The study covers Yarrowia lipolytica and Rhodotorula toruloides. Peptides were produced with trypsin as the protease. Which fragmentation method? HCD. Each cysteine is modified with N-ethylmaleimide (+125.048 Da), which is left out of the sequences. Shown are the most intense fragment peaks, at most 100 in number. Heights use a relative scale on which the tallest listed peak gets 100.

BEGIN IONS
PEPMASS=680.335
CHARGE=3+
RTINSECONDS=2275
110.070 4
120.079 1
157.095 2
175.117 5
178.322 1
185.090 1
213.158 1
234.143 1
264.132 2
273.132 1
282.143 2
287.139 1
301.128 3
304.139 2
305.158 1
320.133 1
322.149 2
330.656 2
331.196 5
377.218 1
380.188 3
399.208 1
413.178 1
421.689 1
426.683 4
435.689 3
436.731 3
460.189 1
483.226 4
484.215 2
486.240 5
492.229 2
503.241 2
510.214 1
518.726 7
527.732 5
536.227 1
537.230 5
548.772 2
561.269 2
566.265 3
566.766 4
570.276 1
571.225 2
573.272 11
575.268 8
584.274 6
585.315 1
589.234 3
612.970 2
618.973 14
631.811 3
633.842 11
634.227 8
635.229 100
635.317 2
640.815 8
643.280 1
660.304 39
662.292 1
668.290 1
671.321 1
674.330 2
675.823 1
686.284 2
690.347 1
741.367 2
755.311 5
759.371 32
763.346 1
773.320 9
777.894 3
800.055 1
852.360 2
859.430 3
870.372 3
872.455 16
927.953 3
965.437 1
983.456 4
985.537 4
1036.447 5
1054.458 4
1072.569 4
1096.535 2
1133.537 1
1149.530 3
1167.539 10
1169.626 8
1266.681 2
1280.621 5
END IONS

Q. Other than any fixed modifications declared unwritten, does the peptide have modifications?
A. No modification to report.

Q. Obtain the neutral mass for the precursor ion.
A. 2037.983 Da = 3 × (m/z − 1.00728).

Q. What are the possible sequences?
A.
1. SPHYSNSPPSLLVSSSSHR (confidence 0.99)

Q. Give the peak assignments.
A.
175.117 y1
399.208 y3
486.240 y4
573.272 y5
287.139 y5(2+)
660.304 y6
330.656 y6(2+)
759.371 y7
380.188 y7(2+)
872.455 y8
436.731 y8(2+)
985.537 y9
1072.569 y10
1169.626 y11
585.315 y11(2+)
1266.681 y12
633.842 y12(2+)
777.894 y15(2+)
859.430 y16(2+)
927.953 y17(2+)
618.973 y17(3+)
185.090 b2
322.149 b3
686.284 b6
773.320 b7
870.372 b8
435.689 b8(2+)
484.215 b9(2+)
1054.458 b10
527.732 b10(2+)
1167.539 b11
584.274 b11(2+)
1280.621 b12
640.815 b12(2+)
690.347 b13(2+)
643.280 y6-17
741.367 y7-18
304.139 b3-18
755.311 b7-18
852.360 b8-18
426.683 b8-18(2+)
1036.447 b10-18
518.726 b10-18(2+)
1149.530 b11-18
575.268 b11-18(2+)
631.811 b12-18(2+)
157.095 a2
674.330 precursor-18(3+)
213.158 int(LV)
264.132 int(SPP-18)
273.132 int(HY-28)
282.143 int(SPP)
301.128 int(HY)
110.070 immonium H